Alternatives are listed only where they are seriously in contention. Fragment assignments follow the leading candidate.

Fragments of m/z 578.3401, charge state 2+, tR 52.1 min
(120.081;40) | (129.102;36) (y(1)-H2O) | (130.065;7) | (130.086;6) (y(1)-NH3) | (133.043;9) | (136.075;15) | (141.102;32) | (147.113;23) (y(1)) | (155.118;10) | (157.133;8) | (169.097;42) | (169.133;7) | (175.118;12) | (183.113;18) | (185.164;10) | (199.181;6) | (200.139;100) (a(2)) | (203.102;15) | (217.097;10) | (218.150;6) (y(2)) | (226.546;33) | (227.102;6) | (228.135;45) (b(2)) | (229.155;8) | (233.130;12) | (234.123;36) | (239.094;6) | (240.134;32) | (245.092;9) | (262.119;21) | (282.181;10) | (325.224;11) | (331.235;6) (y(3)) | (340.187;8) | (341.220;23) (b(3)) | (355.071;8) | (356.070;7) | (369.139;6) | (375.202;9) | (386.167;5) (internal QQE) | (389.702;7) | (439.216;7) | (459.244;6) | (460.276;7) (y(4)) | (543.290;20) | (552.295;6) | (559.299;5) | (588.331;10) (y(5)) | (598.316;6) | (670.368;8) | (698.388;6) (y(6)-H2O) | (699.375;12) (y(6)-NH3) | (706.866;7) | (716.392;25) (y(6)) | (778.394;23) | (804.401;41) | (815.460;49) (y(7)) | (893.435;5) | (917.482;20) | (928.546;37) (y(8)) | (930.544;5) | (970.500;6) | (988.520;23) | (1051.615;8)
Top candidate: NLLVQQELAK, 99%
Formula: C51H90N14O16
Theoretical neutral mass: 1154.6659 Da
Error: -0.2 ppm
Backbone bonds with an ion: 8 of 9
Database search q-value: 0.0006
Protein: Carbamate kinase (Ferpe_2062, H9UF15)
Protein positions: 58-67
Precursor neutral mass: 1154.666 Da
Termini: one end was not made by the enzyme

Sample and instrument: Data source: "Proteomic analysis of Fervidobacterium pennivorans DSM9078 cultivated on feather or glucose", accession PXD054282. Sampled organism(s): Fervidobacterium pennivorans DSM 9078. Sample conditions: strain: DSM 9078; genome: CP003260. The peptides result from digestion with trypsin. These spectra were measured on Orbitrap Exploris 480.